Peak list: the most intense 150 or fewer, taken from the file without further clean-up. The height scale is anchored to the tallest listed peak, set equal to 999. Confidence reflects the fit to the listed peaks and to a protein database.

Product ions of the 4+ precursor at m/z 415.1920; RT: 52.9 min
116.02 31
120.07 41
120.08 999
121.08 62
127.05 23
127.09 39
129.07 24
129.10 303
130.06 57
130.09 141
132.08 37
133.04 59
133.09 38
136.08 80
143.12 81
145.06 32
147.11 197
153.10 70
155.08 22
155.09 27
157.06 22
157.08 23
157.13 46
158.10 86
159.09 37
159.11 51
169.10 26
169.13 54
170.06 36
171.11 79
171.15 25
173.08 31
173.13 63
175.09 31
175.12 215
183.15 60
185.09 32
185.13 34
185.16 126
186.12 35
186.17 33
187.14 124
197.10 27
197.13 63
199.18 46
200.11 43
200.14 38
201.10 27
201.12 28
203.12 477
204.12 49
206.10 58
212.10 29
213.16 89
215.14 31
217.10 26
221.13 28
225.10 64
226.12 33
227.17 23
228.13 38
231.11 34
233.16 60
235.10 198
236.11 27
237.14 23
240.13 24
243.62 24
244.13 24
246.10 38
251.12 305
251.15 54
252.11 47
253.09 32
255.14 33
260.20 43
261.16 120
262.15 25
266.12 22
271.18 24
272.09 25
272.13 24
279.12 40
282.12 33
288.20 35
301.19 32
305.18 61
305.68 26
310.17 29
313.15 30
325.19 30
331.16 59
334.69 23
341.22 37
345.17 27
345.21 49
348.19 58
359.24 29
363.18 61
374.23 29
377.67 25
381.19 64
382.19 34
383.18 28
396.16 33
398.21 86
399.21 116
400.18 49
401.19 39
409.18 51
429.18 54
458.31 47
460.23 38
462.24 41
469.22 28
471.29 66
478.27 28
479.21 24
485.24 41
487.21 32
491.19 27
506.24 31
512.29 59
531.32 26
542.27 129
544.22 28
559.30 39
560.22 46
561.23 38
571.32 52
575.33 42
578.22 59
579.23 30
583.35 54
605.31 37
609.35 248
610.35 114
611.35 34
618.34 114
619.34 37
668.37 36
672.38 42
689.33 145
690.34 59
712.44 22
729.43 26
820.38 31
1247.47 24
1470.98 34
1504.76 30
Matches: {"KSDC(cam)SLFMFGSHNK": "99%"}
Chemical formula: C71H108N20O22S2
Cleavages seen: 10 of 13
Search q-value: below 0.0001
Stretches of unproven order: K1-D3, L6-F7
What each peak is: 120.08 is imm F, 129.10 is y1-H2O, 147.11 is y1, 689.33 is y6, 130.09 is y1-NH3, 542.27 is y5, 261.16 is y2, 398.21 is y3, 381.19 is y3-NH3, 121.08 is imm F isotope, 133.04 is imm C(cam), 331.16 is b3, 578.22 is b5, 690.34 is y6 isotope, 429.18 is int. FGSH, 560.22 is b5-H2O, 485.24 is y4, 246.10 is b4 2+, 282.12 is int. GSH, 396.16 is int. GSHN, 820.38 is y7, 313.15 is b3-H2O, 579.23 is b5 isotope, 491.19 is b4, 345.17 is y6 2+, 244.13 is y2-NH3

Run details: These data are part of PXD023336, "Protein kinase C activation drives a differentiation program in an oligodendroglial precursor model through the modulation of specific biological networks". Taxonomy: Homo sapiens. Conditions of this sample: strain: MO3.13 oligodendroglial cell line; material: cells; treatment: untreated control; medium: DMEM high glucose with 10% FBS. Protease for the digest: trypsin. The instrument was Q Exactive, and the fragmentation method was HCD.